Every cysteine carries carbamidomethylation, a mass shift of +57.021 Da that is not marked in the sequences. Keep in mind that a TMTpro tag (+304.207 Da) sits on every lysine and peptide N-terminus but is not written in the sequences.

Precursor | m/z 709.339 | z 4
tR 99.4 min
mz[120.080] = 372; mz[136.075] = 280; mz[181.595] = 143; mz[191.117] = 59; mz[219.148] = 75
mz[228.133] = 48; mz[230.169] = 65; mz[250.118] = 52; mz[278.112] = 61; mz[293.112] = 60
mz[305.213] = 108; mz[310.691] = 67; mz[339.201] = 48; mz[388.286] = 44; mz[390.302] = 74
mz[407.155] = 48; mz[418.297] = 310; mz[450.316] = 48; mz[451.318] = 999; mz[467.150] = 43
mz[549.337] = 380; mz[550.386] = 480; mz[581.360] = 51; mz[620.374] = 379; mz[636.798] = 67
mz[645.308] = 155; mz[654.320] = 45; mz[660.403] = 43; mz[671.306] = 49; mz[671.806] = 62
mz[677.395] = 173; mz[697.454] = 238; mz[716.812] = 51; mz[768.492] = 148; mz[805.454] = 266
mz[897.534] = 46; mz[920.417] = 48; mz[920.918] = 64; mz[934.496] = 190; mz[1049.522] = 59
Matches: {"LMAGQEDS(ph)NGCINYEAFVK": "confident"}
Modifications: phosphorylation on S8 | Monoisotopic mass: 2833.3313 Da | Share of listed intensity explained: 80% | Bond coverage: 12 of 18 | Protein: Myosin light chain 3 (Myl3, P09542) | Position in protein: 181-199
Peaks accounted for:
120.080	imm(F)
136.075	imm(Y)
228.133	int. IN
250.118	int. NY-CO
278.112	int. NY
293.112	int. YE
305.213	whole tag
390.302	a1
407.155	int. NYE
418.297	b1
451.318	y1
549.337	b2
550.386	y2
620.374	b3
677.395	b4
697.454	y3
768.492	y4
805.454	b5
897.534	y5
934.496	b6
1049.522	b7

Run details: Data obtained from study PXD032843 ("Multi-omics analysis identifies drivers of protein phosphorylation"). The material is from Mus musculus. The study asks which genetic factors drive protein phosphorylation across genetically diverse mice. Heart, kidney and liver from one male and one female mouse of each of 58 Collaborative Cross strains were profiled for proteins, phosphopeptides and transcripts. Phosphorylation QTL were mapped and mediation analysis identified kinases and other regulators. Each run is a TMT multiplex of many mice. The sample: strain: Collaborative Cross strains (mixed in multiplex); material: heart; treatment: fasted 6 hours; extract: Fe-NTA phosphopeptide enrichment; multiplexed samples: male and female mice of 58 Collaborative Cross strains plus pooled reference. enzyme=trypsin. Ions fragmented via HCD.